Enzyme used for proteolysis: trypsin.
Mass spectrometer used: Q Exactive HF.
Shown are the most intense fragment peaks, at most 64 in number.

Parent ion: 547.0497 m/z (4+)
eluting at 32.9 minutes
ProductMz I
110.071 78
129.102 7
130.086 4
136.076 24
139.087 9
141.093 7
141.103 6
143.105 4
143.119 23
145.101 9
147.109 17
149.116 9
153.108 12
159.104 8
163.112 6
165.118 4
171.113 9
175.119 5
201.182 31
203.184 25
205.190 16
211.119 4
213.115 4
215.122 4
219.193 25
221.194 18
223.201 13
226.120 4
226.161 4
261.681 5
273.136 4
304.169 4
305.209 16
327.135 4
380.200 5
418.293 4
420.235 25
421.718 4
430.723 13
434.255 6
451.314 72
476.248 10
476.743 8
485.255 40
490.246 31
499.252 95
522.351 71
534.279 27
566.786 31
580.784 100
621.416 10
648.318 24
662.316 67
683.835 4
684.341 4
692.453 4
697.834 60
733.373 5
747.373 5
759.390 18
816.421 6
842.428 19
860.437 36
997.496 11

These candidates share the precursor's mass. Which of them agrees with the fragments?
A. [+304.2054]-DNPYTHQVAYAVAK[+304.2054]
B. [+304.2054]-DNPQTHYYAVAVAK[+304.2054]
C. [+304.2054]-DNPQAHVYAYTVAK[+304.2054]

(B)

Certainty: 99%
Peak annotations: b(7)^2+ at 580.784; b(6)^2+ at 499.252; imm(H) at 110.071; y(1) at 451.314; y(2) at 522.351; b(8)^2+ at 662.316; b(9)^2+ at 697.834; b(5) at 860.437; b(6)-H2O^2+ at 490.246; b(2) at 534.279; b(1) at 420.235; imm(Y) at 136.076; internal-AV-CO at 143.119; b(5)-H2O at 842.428; b(4) at 759.390; tag ion at 305.209; b(6) at 997.496; y(3) at 621.416; internal-AV at 171.113; b(10)^2+ at 747.373; y(2)^2+ at 261.681; internal-YY at 327.135; y(4) at 692.453; y(1)^2+ at 226.161